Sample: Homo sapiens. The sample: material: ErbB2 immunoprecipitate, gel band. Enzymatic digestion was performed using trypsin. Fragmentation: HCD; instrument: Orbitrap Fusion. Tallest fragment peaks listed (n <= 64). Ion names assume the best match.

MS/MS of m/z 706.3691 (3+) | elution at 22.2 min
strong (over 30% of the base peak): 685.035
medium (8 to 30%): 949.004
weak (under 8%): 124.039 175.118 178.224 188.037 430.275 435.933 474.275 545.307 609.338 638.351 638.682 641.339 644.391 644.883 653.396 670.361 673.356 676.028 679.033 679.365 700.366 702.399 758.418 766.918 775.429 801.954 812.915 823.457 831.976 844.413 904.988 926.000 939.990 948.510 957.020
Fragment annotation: 685.035 -> parent-CH4SO+++, 949.004 -> y16-NH3++ iso1, 948.510 -> y16-NH3++, 823.457 -> y14-NH3++, 766.918 -> y13-NH3++, 430.275 -> y4, 653.396 -> y11++, 957.020 -> y16++, 904.988 -> y15-NH3++, 175.118 -> y1, 775.429 -> y13++, 702.399 -> y12-NH3++, 700.366 -> parent-H2O+++, 609.338 -> y15+++, 644.883 -> y11-NH3++, 831.976 -> y14++, 844.413 -> b14++, 545.307 -> y5, 644.391 -> y11-H2O++, 638.351 -> y16+++
Leading candidate: GM[Oxidation]SYLEDVRLVHRDLAAR
Confidence: probable
Modifications: oxidation on M2; Monoisotopic mass: 2116.0848 Da; Cleavages seen: 8 of 17; Source protein: Receptor tyrosine-protein kinase erbB-2 (ERBB2, P04626); Position in protein: 832-849; Organism: Homo sapiens